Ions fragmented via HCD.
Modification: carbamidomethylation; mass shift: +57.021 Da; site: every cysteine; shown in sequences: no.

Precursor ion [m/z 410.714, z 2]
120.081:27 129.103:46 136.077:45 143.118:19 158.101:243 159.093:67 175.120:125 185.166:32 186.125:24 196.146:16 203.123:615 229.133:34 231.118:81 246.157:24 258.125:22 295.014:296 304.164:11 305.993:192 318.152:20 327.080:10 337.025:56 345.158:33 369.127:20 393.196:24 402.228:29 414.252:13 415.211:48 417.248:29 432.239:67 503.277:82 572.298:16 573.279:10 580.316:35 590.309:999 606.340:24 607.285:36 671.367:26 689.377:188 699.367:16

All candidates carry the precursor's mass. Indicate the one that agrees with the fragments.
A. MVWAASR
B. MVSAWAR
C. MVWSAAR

Answer: B

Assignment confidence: secure, 99%
Fragment matches: 159.09 immonium W, 175.12 y1, 203.12 a2, 229.13 y2-NH3, 231.12 b2, 246.16 y2, 258.13 internal AW, 318.15 b3, 345.16 internal SAW, 415.21 y3-NH3, 432.24 y3, 503.28 y4, 572.30 y5-H2O, 573.28 y5-NH3, 590.31 y5, 671.37 y6-H2O, 689.38 y6